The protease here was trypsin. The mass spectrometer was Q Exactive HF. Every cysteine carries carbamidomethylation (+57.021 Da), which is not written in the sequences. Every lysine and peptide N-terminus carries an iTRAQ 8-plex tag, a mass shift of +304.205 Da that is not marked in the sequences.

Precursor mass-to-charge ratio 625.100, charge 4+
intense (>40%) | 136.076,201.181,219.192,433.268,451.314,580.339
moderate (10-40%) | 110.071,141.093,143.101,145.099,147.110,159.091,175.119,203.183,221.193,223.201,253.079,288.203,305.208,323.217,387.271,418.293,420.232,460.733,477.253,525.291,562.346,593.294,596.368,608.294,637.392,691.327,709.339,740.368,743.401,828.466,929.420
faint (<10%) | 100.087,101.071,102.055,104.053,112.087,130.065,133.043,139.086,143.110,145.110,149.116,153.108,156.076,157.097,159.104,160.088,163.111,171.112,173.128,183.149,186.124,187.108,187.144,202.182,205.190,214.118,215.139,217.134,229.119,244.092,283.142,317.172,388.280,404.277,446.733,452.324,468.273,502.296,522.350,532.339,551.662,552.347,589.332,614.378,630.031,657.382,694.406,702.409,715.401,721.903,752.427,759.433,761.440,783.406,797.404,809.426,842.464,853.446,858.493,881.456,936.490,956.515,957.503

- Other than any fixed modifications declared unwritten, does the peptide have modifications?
  Nope.

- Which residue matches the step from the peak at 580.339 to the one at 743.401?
  The spacing of 163.062 matches tyrosine (Y), whose residue mass is 163.063.

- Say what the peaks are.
  451.314 y1 +K; 637.392 y2 +W; 752.427 y3 +D; 881.456 y4 +E; 657.382 y5++ +K; 721.903 y6++ +E; 828.466 y8++ +NV; 433.268 b1 +Q; 580.339 b2 +F; 743.401 b3 +Y; 842.464 b4 +V; 956.515 b5 +N; 552.347 a2; 715.401 a3; 101.071 immonium Q; 102.055 immonium E; 136.076 immonium Y; 159.091 immonium W; 305.208 whole tag

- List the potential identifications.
  * QFYVNVEKEDWK | 0.99

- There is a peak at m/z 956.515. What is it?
  The ion at m/z 956.515 is b5, corresponding to the first 5 residues (QFYVN), charge 1+.

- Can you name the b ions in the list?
  b1, b2, b3, b4 and b5.

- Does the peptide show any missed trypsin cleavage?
  Number missed: 1, directly after K8.